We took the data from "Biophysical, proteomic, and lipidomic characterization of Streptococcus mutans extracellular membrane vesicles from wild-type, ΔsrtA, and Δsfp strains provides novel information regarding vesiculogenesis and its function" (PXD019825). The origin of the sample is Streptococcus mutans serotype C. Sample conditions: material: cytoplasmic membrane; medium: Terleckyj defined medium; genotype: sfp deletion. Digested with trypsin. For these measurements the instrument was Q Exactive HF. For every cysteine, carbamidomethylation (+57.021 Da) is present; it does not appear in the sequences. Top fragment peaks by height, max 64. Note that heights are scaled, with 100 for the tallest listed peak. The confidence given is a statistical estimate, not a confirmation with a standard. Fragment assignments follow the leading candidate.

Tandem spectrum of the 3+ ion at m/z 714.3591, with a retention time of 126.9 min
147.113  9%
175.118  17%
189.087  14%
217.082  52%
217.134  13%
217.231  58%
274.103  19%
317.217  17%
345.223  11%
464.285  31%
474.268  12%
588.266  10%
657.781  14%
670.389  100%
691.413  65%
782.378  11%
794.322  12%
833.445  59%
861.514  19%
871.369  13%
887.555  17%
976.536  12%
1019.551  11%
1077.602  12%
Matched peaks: {"y1": 147.113, "y3": 317.217, "y4": 464.285, "y7": 691.413, "y9": 861.514, "y10": 976.536, "y11": 1077.602, "TDG internal": 274.103, "PFVDE internal": 588.266}
Top candidate: M[+15.9949]TPFVDEVETDGLGGLFGIK
ID confidence: probable, 90%
Modified residues: oxidation on M1 | Molecular formula: C96H149N21O32S | Monoisotopic mass: 2140.0398 Da | Precursor mass error: +7.3 ppm | Matched intensity: 32% | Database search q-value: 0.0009 | From protein: Glutamyl aminopeptidase (pepA, A0AAX1K2Q9) | Observed mass: 2140.055 Da